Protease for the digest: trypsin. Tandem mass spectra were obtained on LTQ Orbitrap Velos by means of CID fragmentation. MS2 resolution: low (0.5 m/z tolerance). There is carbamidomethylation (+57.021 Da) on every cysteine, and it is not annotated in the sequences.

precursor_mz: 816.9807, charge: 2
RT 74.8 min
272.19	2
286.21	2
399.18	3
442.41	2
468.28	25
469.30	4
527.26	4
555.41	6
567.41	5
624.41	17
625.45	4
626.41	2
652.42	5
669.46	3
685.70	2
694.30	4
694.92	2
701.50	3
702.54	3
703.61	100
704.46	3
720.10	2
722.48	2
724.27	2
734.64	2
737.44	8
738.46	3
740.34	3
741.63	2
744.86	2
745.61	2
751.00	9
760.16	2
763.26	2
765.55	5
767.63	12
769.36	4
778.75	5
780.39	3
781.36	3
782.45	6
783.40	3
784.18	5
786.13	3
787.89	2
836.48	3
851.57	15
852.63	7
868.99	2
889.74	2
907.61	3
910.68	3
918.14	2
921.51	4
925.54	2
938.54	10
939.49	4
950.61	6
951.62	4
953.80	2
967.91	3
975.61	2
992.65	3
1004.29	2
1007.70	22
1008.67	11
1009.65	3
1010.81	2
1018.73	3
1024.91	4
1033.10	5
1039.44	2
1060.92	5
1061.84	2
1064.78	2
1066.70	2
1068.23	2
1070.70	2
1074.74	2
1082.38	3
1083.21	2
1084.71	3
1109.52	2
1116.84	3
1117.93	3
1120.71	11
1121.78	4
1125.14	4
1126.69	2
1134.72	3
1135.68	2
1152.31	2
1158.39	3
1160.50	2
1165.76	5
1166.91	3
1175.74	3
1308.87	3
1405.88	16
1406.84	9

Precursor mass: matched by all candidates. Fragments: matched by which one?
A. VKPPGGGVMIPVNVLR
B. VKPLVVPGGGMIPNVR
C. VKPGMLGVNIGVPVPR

The peptide is VKPGMLGVNIGVPVPR (C).

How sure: 90%
Identified fragments: 272.19 is y(2), 468.28 is y(4), 567.41 is y(5), 624.41 is y(6), 737.44 is y(7), 851.57 is y(8), 950.61 is y(9), 1007.70 is y(10), 1120.71 is y(11), 1308.87 is y(13), 1405.88 is y(14), 703.61 is y(14)++, 767.63 is y(15)++, 782.45 is b(8), 1009.65 is b(10), 1066.70 is b(11), 1165.76 is b(12), 765.55 is b(8)-NH3, 992.65 is b(10)-NH3, 469.30 is y(4) iso1, 625.45 is y(6) iso1, 738.46 is y(7) iso1, 783.40 is b(8) iso1, 852.63 is y(8) iso1, 951.62 is y(9) iso1, 1008.67 is y(10) iso1, 1010.81 is b(10) iso1, 1121.78 is y(11) iso1, 1166.91 is b(12) iso1, 1406.84 is y(14) iso1